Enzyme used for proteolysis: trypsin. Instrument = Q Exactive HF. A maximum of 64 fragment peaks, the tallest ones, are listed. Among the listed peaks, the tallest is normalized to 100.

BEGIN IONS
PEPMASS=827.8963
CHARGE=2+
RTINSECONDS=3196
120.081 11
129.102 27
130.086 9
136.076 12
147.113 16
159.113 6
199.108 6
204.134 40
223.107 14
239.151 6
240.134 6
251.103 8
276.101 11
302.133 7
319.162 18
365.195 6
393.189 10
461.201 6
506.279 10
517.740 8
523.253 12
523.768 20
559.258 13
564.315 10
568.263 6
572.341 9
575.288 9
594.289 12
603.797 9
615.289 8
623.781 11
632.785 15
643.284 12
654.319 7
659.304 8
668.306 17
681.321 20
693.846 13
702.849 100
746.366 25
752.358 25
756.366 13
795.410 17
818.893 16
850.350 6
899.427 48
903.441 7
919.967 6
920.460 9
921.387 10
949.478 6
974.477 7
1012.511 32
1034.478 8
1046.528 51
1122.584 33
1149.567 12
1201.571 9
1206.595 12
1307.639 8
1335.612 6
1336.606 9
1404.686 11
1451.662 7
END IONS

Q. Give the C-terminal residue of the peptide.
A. K, that is, lysine.

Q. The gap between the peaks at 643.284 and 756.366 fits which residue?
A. A difference of 113.082 is observed; it matches leucine or isoleucine (L/I), residue mass 113.084.

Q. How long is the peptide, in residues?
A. Its length is 16 residues.

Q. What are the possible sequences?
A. YSPTGHLFASAGFDGK (0.99)

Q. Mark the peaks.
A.
| m/z | ion |
|---|---|
| 147.113 | y1+ |
| 204.134 | y2+ |
| 319.162 | y3+ |
| 523.253 | y5+ |
| 594.289 | y6+ |
| 681.321 | y7+ |
| 752.358 | y8+ |
| 899.427 | y9+ |
| 1012.511 | y10+ |
| 1149.567 | y11+ |
| 575.288 | y11++ |
| 1206.595 | y12+ |
| 603.797 | y12++ |
| 1307.639 | y13+ |
| 654.319 | y13++ |
| 1404.686 | y14+ |
| 702.849 | y14++ |
| 746.366 | y15++ |
| 251.103 | b2+ |
| 643.284 | b6+ |
| 756.366 | b7+ |
| 903.441 | b8+ |
| 974.477 | b9+ |
| 1451.662 | b14+ |
| 129.102 | y1-H2O+ |
| 130.086 | y1-NH3+ |
| 302.133 | y3-NH3+ |
| 693.846 | y14-H2O++ |
| 223.107 | a2+ |
| 615.289 | a6+ |
| 818.893 | precursor-H2O++ |
| 199.108 | internal PT |
| 393.189 | internal PTGH |
| 120.081 | imm. F |
| 136.076 | imm. Y |
Probable co-eluting peptide: SVEMHHEALTEAVPGDNVGFNVK [z=3] - y5+ 564.315, b7+ 850.350, b8+ 921.387, y9+ 949.478, b9+ 1034.478, y10+ 1046.528